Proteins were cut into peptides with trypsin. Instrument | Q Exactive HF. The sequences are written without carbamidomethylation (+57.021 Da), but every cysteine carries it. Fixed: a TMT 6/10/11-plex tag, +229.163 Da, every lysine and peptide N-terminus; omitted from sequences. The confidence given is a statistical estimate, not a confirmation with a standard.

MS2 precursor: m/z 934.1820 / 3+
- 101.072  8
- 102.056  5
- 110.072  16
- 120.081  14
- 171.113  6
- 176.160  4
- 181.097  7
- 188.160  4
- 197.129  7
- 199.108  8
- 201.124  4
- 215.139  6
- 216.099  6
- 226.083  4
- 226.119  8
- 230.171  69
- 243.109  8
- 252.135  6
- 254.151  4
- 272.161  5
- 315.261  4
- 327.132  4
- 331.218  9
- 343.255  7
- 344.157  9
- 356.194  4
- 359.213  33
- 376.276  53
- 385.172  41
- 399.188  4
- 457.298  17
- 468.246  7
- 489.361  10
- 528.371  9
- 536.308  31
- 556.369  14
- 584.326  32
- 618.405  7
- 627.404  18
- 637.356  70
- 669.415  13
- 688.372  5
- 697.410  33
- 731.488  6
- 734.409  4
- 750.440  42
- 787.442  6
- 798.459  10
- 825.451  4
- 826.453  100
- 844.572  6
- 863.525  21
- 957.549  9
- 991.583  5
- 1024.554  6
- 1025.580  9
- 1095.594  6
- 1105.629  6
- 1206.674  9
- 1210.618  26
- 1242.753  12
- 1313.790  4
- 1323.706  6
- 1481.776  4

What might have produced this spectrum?
1. EPQIEPTADLTGITNQLITCK, probability 0.99

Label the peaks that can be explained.
101.072: Q immonium, 102.056: E immonium, 171.113: internal-GI, 181.097: internal-PT-H2O, 197.129: internal-LT-H2O, 199.108: internal-PT, 215.139: internal-LT, 216.099: internal-TN, 226.119: internal-PQ, 230.171: tag ion, 243.109: internal-NQ, 254.151: internal-LTG-H2O, 272.161: internal-LTG, 331.218: a1, 344.157: internal-TNQ, 356.194: internal-NQL, 359.213: b1, 376.276: y1, 385.172: internal-PTAD, 399.188: internal-EPTA, 468.246: internal-PQIE, 536.308: y2, 584.326: b3, 637.356: y3, 669.415: a4, 697.410: b4, 750.440: y4, 787.442: y12-NH3++, 798.459: a5, 826.453: b5, 863.525: y5, 991.583: y6, 1024.554: b7, 1095.594: b8, 1105.629: y7, 1206.674: y8, 1210.618: b9, 1323.706: b10, 1481.776: b12
Probable second peptide in the scan: LNVAPVSDIIEIK/2 at m/z 935.08, with 457.298: b2, 489.361: y2, 556.369: b3, 618.405: y3, 627.404: b4, 731.488: y4, 844.572: y5, 1025.580: b8, 1242.753: y9, 1313.790: y10